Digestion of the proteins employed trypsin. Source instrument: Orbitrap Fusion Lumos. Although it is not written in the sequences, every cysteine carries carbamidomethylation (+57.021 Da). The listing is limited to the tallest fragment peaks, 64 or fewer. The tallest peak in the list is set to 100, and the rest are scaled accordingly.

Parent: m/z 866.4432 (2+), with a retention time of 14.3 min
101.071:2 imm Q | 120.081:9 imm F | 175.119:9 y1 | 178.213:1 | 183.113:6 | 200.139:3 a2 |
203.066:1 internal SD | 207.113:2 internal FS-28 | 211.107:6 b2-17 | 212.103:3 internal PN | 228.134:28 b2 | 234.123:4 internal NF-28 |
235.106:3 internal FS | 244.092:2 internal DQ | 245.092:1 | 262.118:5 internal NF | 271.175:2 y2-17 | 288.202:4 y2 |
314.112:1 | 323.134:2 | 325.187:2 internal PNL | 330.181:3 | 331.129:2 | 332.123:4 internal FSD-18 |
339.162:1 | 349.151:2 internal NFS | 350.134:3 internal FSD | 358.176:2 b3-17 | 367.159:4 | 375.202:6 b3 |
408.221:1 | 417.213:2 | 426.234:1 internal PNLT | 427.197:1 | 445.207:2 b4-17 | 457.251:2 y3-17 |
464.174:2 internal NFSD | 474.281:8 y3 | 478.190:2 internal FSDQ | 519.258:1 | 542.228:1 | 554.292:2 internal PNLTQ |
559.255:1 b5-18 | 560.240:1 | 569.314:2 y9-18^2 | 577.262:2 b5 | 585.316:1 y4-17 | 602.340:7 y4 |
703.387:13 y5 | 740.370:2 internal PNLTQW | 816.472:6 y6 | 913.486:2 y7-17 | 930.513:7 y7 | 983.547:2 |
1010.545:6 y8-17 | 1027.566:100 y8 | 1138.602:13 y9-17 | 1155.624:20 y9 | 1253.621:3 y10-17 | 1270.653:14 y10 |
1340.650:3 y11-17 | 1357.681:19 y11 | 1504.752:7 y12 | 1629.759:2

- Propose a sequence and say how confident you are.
  LNFSDQPNLTQWIR
Confidence: confident
Runners-up: none